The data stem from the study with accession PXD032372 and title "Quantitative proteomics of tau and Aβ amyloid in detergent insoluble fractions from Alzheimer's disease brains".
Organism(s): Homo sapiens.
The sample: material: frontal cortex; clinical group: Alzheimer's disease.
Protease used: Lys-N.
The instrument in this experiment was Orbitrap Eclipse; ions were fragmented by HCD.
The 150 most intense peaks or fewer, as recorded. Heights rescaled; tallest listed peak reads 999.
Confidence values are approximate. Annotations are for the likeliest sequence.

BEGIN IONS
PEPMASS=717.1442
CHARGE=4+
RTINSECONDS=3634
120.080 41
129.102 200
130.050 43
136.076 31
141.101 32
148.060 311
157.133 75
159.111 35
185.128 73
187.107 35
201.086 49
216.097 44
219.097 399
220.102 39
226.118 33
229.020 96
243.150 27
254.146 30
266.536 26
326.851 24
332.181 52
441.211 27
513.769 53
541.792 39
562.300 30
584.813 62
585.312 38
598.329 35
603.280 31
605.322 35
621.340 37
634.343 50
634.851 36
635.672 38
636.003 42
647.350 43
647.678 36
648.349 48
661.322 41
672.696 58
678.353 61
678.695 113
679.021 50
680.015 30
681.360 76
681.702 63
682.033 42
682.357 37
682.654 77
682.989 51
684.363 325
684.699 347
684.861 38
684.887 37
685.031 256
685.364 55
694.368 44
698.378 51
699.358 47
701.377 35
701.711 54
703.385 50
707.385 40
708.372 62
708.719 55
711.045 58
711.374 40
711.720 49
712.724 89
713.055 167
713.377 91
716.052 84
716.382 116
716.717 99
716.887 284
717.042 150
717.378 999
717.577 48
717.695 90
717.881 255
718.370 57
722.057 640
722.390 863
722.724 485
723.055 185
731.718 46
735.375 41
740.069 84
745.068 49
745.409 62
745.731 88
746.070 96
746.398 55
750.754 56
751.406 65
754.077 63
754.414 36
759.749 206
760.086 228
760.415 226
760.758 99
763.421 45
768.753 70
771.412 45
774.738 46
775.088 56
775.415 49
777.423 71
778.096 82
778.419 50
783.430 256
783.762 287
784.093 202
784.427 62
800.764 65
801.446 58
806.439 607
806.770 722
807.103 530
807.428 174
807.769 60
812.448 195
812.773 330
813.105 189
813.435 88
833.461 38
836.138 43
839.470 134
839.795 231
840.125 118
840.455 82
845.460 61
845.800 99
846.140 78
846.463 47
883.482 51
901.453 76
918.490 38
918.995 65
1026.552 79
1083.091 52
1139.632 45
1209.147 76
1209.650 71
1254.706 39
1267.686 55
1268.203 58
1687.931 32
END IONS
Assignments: 148.060 [y1], 219.097 [y2], 332.181 [y3], 584.813 [b9++], 1267.686 [b10], 634.343 [b10++], 777.423 [b13++], 918.490 [b16++], 684.363 [b18+++], 722.057 [b19+++], 759.749 [b20+++], 783.430 [b21+++], 812.448 [b22+++], 845.460 [b23+++], 130.050 [y1-H2O], 201.086 [y2-H2O], 1209.147 [b22-H2O++], 216.097 [SAG internal], 226.118 [AGP internal], 441.211 [PQSQ internal], 220.102 [y2 isotope], 585.312 [b9++ isotope], 634.851 [b10++ isotope], 684.699 [b18+++ isotope], 685.031 [b18+++ 2nd isotope], 685.364 [b18+++ 3rd isotope], 722.390 [b19+++ isotope], 722.724 [b19+++ 2nd isotope], 723.055 [b19+++ 3rd isotope], 760.086 [b20+++ isotope], 760.415 [b20+++ 2nd isotope], 783.762 [b21+++ isotope], 784.093 [b21+++ 2nd isotope], 784.427 [b21+++ 3rd isotope], 845.800 [b23+++ isotope], 846.140 [b23+++ 2nd isotope], 918.995 [b16++ isotope], 1209.650 [b22-H2O++ isotope]
Top hit: KIREQNRQDVKSAGPQSQLLASVIAE
Confidence: 0.90
Other possibilities: nothing close
Modified residues: none; Formula: C121H209N39O41; Calculated mass: 2864.5468 Da; Matched intensity: 39%; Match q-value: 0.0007; Organism: Homo sapiens; Precursor neutral mass: 2864.548 Da